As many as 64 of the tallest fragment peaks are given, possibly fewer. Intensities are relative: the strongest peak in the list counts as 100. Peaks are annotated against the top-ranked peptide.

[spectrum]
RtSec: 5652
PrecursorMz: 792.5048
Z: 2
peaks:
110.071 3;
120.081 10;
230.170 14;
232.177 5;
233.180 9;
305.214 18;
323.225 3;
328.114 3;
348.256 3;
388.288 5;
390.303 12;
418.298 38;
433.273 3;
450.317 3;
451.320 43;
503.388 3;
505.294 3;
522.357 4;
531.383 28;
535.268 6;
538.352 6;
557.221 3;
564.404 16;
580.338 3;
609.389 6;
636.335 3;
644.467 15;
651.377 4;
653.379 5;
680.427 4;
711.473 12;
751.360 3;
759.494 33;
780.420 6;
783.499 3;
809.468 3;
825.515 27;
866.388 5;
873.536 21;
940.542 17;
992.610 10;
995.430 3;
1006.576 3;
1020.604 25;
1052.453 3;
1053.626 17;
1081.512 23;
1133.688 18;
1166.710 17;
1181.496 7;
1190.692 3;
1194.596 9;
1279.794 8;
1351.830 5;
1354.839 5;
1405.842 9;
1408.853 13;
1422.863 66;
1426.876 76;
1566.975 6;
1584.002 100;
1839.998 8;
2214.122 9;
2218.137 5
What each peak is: {"120.081": "imm F", "305.214": "tag ion", "390.303": "a1", "418.298": "b1", "451.320": "y1", "503.388": "a2", "531.383": "b2", "564.404": "y2", "644.467": "b3", "711.473": "y3", "759.494": "b4", "783.499": "parent-H2O 2+", "825.515": "y4", "873.536": "b5", "940.542": "y5", "992.610": "a6", "1020.604": "b6", "1053.626": "y6", "1133.688": "b7", "1166.710": "y7", "1584.002": "parent"}
Best candidate: (tmtpro)-LLLDNFLK(tmtpro)
Match confidence: very strong, 99%
Modified residues: a TMTpro tag on the N-terminus and a TMTpro tag on K8
Elemental formula: C63[13C]14H128N12[15N]4O18
Explained intensity: 56%
Backbone bonds with an ion: 7 of 7
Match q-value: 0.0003
From protein: Kinesin-like protein KIF21B (Kif21b, F1M5N7)
Location: 1028-1035
Protein's organism: Rattus norvegicus
Residues the ladder does not order: none

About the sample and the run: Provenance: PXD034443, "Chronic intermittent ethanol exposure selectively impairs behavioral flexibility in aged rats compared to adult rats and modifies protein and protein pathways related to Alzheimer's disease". The sample originates from Rattus norvegicus. Recorded for this sample: material: hippocampus; time: aged (70 weeks old at start); tmt mix: ethanol gavage and water gavage rats; fraction: 22. Cleavage enzyme: trypsin. Measured on Q Exactive HF.